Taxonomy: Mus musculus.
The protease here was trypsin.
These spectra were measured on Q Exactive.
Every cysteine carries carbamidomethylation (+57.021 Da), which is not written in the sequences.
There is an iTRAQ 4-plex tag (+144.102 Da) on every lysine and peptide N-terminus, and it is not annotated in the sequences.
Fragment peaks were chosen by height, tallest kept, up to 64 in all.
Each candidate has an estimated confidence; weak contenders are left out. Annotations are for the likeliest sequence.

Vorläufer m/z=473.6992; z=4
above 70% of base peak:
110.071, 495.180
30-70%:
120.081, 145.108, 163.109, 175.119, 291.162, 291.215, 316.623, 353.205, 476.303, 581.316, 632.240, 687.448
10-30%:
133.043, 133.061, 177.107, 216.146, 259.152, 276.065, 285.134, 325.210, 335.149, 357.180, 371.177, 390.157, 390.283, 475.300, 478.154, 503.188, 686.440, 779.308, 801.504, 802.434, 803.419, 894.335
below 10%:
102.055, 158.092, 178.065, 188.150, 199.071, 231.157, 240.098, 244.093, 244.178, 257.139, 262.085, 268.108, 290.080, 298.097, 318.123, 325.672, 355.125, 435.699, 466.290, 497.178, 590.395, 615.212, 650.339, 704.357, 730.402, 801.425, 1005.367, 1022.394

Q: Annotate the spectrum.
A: 175.119 -> y1 +R; 335.149 -> y2 +C; 495.180 -> y3 +C; 632.240 -> y4 +H; 316.623 -> y4(2+); 779.308 -> y5 +F; 390.157 -> y5(2+); 894.335 -> y6 +D; 1022.394 -> y7 +Q; 216.146 -> b1 +A; 353.205 -> b2 +H; 177.107 -> b2(2+); 466.290 -> b3 +L; 581.316 -> b4 +D; 291.162 -> b4(2+); 371.177 -> b5(2+) +C; 435.699 -> b6(2+) +E; 158.092 -> y1-NH3; 318.123 -> y2-NH3; 478.154 -> y3-NH3; 615.212 -> y4-NH3; 1005.367 -> y7-NH3; 503.188 -> y7-NH3(2+); 188.150 -> a1; 325.210 -> a2; 244.093 -> int. QD; 257.139 -> int. FH-CO; 262.085 -> int. CE-CO; 276.065 -> int. DC; 285.134 -> int. FH; 290.080 -> int. CE; 298.097 -> int. HC; 102.055 -> imm E; 110.071 -> imm H; 120.081 -> imm F; 133.043 -> imm C(cam); 145.108 -> whole tag

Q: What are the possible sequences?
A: AHLDCEQDFHCCR
Conf.: 0.99

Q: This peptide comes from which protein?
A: WAP four-disulfide core domain 16 (Wfdc16, A2A5H4), residues 68 to 80.